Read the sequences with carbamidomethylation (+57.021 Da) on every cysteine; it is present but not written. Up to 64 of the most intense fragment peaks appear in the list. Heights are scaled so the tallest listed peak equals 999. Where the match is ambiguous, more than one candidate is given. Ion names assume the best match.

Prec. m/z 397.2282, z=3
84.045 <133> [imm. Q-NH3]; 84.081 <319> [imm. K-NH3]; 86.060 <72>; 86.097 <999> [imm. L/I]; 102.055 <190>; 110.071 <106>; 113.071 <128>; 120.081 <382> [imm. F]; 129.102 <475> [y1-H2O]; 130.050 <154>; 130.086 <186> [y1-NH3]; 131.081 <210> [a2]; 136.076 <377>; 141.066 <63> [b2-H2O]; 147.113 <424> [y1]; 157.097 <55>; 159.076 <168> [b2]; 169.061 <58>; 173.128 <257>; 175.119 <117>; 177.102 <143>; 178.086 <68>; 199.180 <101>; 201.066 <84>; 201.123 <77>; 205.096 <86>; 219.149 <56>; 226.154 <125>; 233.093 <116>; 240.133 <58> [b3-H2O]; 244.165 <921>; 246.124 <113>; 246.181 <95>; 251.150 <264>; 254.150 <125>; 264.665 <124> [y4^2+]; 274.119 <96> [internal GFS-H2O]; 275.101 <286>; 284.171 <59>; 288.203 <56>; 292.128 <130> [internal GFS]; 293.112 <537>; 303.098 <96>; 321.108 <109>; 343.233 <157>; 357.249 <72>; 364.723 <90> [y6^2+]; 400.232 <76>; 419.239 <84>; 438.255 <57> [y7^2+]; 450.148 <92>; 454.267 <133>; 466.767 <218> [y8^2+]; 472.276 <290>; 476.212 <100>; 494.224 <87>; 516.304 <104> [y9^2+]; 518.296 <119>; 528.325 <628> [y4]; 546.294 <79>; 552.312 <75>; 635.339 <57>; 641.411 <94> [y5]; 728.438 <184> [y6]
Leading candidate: GTVGFSLPQRK, very high, 99%
Chemical formula: C53H88N16O15; Calculated monoisotopic mass: 1188.6615 Da; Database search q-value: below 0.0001; Order not shown by the fragments: G1-T2, P8-R10

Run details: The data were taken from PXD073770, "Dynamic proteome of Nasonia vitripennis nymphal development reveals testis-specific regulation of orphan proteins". Sample organism: Nasonia vitripennis. Protein digestion was performed with trypsin. Measured on Q Exactive HF.